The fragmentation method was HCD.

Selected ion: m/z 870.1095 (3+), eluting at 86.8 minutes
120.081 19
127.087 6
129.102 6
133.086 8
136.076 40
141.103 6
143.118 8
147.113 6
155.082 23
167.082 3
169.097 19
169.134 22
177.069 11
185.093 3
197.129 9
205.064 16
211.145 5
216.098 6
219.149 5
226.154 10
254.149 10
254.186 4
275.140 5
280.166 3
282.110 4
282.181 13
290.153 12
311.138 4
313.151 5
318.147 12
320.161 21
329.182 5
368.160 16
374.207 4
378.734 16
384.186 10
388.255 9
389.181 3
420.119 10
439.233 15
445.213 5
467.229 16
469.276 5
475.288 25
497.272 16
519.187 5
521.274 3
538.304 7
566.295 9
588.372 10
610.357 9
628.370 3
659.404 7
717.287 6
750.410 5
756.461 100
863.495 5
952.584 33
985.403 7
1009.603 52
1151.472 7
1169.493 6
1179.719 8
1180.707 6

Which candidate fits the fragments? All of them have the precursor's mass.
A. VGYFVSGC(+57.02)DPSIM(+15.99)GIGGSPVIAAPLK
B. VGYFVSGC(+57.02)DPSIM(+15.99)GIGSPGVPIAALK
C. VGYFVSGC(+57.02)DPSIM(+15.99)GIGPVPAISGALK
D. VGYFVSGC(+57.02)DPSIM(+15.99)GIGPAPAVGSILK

Option C, VGYFVSGC(+57.02)DPSIM(+15.99)GIGPVPAISGALK. Matched b and y ion counts: 9 for A, 9 for B, 15 for C and 9 for D.

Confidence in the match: 99%
Fragment ions:
- 120.081: F immonium
- 127.087: internal GP-CO
- 129.102: a2
- 136.076: Y immonium
- 141.103: internal PA-CO
- 147.113: y1
- 155.082: internal GP
- 167.082: internal PS-H2O
- 169.097: internal PA
- 169.134: internal PV-CO
- 177.069: internal M(+15.99)G-CO
- 185.093: internal PS
- 197.129: internal PV
- 205.064: internal M(+15.99)G
- 216.098: internal SGA
- 254.149: internal GPV
- 282.181: internal PAI
- 311.138: internal YF
- 318.147: internal IM(+15.99)G
- 320.161: b3
- 329.182: internal AISG
- 368.160: internal GYF
- 378.734: y8++
- 388.255: y4
- 420.119: internal SGC(+57.02)D
- 439.233: a4
- 445.213: internal PSIM(+15.99)
- 467.229: b4
- 475.288: y5
- 497.272: internal PAISGA
- 538.304: a5
- 566.295: b5
- 588.372: y6
- 659.404: y7
- 756.461: y8
- 952.584: y10
- 985.403: b9
- 1009.603: y11
- 1151.472: b11-H2O
- 1169.493: b11
- 1179.719: y13